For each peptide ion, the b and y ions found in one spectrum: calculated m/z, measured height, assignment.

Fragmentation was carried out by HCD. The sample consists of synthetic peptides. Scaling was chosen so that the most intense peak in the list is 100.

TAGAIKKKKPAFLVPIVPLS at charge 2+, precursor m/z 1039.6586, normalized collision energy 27
882.069 100.0 = b(17)^2 / 727.466 30.3 = b(14)^2 / 316.187 24.6 = y(3)
832.535 18.9 = b(16)^2 / 1453.925 16.6 = b(14) / 625.392 15.7 = y(6)
833.045 8.9 = y(15)^2 / 987.137 8.4 = b(19)^2 / 1763.131 4.9 = b(17)
775.993 4.5 = b(15)^2 / 926.615 4.3 = b(9) / 415.255 4.0 = y(4)
930.595 3.5 = b(18)^2 / 301.151 3.2 = b(4) / 670.425 2.5 = b(7)
798.520 2.4 = b(8) / 414.235 2.3 = b(5) / 1354.857 1.7 = b(13)
724.460 1.6 = y(7) / 1664.062 1.3 = b(16) / 1241.773 1.3 = b(12)
677.932 1.3 = b(13)^2 / 1408.893 1.0 = y(13) / 837.544 0.9 = y(8)
219.134 0.9 = y(2) / 1152.703 0.8 = y(11)

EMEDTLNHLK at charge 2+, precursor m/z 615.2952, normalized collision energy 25
969.500 100.0 = y(8) / 840.457 74.6 = y(7) / 725.430 55.6 = y(6)
511.299 52.0 = y(4) / 261.090 49.4 = b(2) / 485.254 47.7 = y(8)^2
624.383 47.6 = y(5) / 550.774 47.6 = y(9)^2 / 147.113 34.9 = y(1)
260.197 31.5 = y(2) / 397.256 26.7 = y(3) / 420.732 18.3 = y(7)^2
363.219 12.5 = y(6)^2 / 1083.478 11.0 = b(9) / 390.133 10.3 = b(3)
970.393 7.9 = b(8) / 505.160 6.4 = b(4) / 1100.541 3.5 = y(9)
719.292 2.7 = b(6) / 833.335 1.9 = b(7) / 312.695 0.5 = y(5)^2

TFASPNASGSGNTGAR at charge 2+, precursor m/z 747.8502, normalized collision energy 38
1088.508 100.0 = y(12) / 249.123 87.5 = b(2) / 806.375 75.4 = y(9)
719.343 56.5 = y(8) / 877.412 54.6 = y(10) / 991.455 40.1 = y(11)
175.119 30.3 = y(1) / 1246.577 29.9 = y(14) / 1175.540 29.2 = y(13)
320.160 26.0 = b(3) / 662.322 13.4 = y(7) / 575.290 12.4 = y(6)
544.758 12.2 = y(12)^2

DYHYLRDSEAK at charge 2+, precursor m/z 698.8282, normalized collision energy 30
559.783 100.0 = y(9)^2 / 641.315 80.8 = y(10)^2 / 981.500 62.5 = y(8)
218.150 56.2 = y(2) / 1179.506 48.7 = b(9) / 416.156 47.3 = b(3)
590.257 29.5 = b(9)^2 / 147.113 28.0 = y(1) / 625.775 27.2 = b(10)^2
818.437 25.5 = y(7) / 963.432 24.8 = b(7) / 1250.544 24.4 = b(10)
434.225 21.9 = y(4) / 1118.559 14.0 = y(9) / 579.220 13.0 = b(4)
705.353 12.2 = y(6) / 848.405 8.1 = b(6) / 692.304 5.3 = b(5)
1050.464 3.7 = b(8) / 525.736 2.2 = b(8)^2 / 549.251 1.6 = y(5)
347.193 1.5 = y(3)

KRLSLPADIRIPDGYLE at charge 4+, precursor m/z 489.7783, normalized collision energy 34
766.949 100.0 = b(14)^2 / 148.060 79.1 = y(1) / 848.481 41.1 = b(15)^2
261.145 13.5 = y(2) / 881.520 13.0 = b(8) / 738.438 12.2 = b(13)^2
511.635 11.7 = b(14)^3 / 598.404 6.9 = b(5) / 632.398 5.4 = b(11)^2
383.750 4.2 = b(7)^2 / 441.264 4.0 = b(8)^2 / 492.628 3.9 = b(13)^3
575.856 3.8 = b(10)^2 / 348.232 3.2 = b(6)^2 / 299.705 2.6 = b(5)^2
421.935 1.6 = b(11)^3 / 285.203 1.4 = b(2) / 485.319 0.9 = b(4)
398.287 0.9 = b(3) / 497.806 0.7 = b(9)^2 / 200.139 0.4 = b(5)^3
565.990 0.2 = b(15)^3

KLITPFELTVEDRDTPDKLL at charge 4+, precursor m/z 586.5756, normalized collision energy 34
132.102 100.0 = y(1) / 456.318 51.5 = b(4) / 829.482 46.8 = b(7)
245.186 43.9 = y(2) / 701.365 43.4 = y(12)^2 / 601.307 35.5 = y(10)^2
700.439 30.5 = b(6) / 650.841 29.7 = y(11)^2 / 757.907 27.5 = y(13)^2
553.371 23.2 = b(5) / 242.186 16.4 = b(2) / 629.995 16.0 = y(16)^3
355.270 15.3 = b(3) / 187.144 14.2 = y(3)^2 / 944.489 13.2 = y(16)^2
822.428 12.2 = y(14)^2 / 373.281 10.6 = y(3) / 536.785 9.9 = y(9)^2
585.361 9.4 = y(5) / 942.566 7.4 = b(8) / 686.408 7.1 = y(6)
415.245 5.3 = b(7)^2 / 293.184 4.9 = y(5)^2 / 693.879 4.2 = b(12)^2
277.189 3.4 = b(5)^2 / 479.272 3.2 = y(8)^2

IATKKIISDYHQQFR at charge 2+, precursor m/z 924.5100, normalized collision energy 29
1193.570 100.0 = y(9) / 1306.654 90.4 = y(10) / 1080.486 77.9 = y(8)
655.450 48.6 = b(6) / 1434.749 46.6 = y(11) / 878.427 44.0 = y(6)
542.366 38.8 = b(5) / 768.534 31.9 = b(7) / 832.449 30.2 = y(13)^2
781.926 21.0 = y(12)^2 / 993.454 19.5 = y(7) / 717.878 19.2 = y(11)^2
715.363 14.6 = y(5) / 867.968 13.8 = y(14)^2 / 970.593 13.6 = b(9)
578.305 12.7 = y(4) / 286.176 12.2 = b(3) / 185.128 11.9 = b(2)
175.119 8.8 = y(1) / 450.246 8.6 = y(3) / 414.271 6.4 = b(4)
855.566 6.4 = b(8) / 1270.715 5.1 = b(11) / 1398.774 4.7 = b(12)
322.187 4.6 = y(2) / 1133.656 4.4 = b(10) / 1562.844 3.1 = y(12)
1673.901 2.7 = b(14)

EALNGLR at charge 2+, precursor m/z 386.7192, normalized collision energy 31
459.267 100.0 = y(4) / 345.224 56.1 = y(3) / 572.352 51.8 = y(5)
175.119 28.6 = y(1) / 201.087 13.3 = b(2) / 643.389 7.7 = y(6)
288.203 6.1 = y(2) / 314.171 3.4 = b(3)

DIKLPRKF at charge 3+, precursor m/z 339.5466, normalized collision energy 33
547.335 100.0 = y(4) / 660.419 22.8 = y(5) / 394.761 21.7 = y(6)^2
166.086 14.0 = y(1) / 294.181 11.4 = y(2) / 330.713 9.5 = y(5)^2
274.171 8.5 = y(4)^2 / 450.282 4.1 = y(3) / 788.514 2.1 = y(6)
451.303 1.8 = y(7)^2 / 229.118 1.6 = b(2) / 470.297 1.1 = b(4)
362.229 0.8 = b(6)^2 / 357.213 0.7 = b(3)

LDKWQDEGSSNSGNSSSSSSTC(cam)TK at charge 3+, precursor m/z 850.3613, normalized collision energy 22
857.367 100.0 = y(8) / 944.399 62.6 = y(9) / 803.342 57.6 = b(15)^2
770.335 53.6 = y(7) / 1031.431 44.3 = y(10) / 1202.495 38.5 = y(12)
683.303 35.4 = y(6) / 846.858 31.3 = b(16)^2 / 759.826 29.6 = b(14)^2
702.289 29.1 = y(14)^2 / 1146.506 25.1 = b(10) / 596.271 24.9 = y(5)
248.160 23.7 = y(2) / 1059.474 21.7 = b(9) / 674.294 21.3 = b(12)^2
408.191 18.7 = y(3) / 509.239 15.0 = y(4) / 645.267 14.6 = y(13)^2
573.757 10.3 = b(10)^2

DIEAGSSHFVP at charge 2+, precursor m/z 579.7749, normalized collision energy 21
1043.479 100.0 = b(10) / 116.071 65.1 = y(1) / 944.411 22.8 = b(9)
930.432 20.8 = y(9) / 229.118 17.1 = b(2) / 358.161 9.6 = b(3)
730.352 9.2 = y(7) / 522.243 8.9 = b(10)^2 / 797.342 8.2 = b(8)
472.709 6.9 = b(9)^2 / 429.198 6.8 = b(4) / 801.389 6.4 = y(8)